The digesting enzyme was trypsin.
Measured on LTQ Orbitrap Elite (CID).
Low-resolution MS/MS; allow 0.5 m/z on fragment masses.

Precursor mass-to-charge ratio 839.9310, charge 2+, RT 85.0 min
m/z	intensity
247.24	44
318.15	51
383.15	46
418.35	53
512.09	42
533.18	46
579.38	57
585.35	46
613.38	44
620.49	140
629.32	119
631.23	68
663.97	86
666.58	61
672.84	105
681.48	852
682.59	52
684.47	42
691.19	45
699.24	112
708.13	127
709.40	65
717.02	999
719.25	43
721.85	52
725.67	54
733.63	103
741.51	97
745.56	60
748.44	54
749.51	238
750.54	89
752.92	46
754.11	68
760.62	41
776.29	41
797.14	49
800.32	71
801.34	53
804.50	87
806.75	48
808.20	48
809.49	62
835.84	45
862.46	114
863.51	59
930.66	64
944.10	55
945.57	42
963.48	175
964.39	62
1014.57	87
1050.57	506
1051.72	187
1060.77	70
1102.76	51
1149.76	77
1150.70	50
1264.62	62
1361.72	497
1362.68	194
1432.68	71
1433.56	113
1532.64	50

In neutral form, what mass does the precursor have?
Applying (m/z − 1.00728) × 2 yields 1677.847 Da.

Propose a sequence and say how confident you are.
FVAPDVSTLESDSAIK
Probability: 0.99

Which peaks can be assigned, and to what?
247.24 b2, 318.15 b3, 418.35 y4, 533.18 y5, 620.49 y6, 629.32 b6, 672.84 y13-H2O^2 or y13-NH3^2, 681.48 y13^2, 708.13 y14-H2O^2, 717.02 y14^2, 749.51 y7, 750.54 y7 iso1, 862.46 y8, 863.51 y8 iso1, 930.66 b9, 945.57 y9-H2O, 963.48 y9, 964.39 y9 iso1, 1050.57 y10, 1051.72 y10 iso1, 1149.76 y11, 1150.70 y11 iso1, 1264.62 y12, 1361.72 y13, 1362.68 y13 iso1, 1432.68 y14, 1532.64 b15

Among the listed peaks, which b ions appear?
b2, b3, b6, b9 and b15.

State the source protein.
Thioredoxin domain-containing protein (CAMPLR22A2D_LOCUS3046, A0A9R1EU88, Triticum aestivum), residues 175 to 190 (not unique: other genes encoding it, 2).

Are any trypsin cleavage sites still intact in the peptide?
There are none.

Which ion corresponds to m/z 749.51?
m/z 749.51 is due to y7, that is, the last 7 residues (ESDSAIK), charge 1+.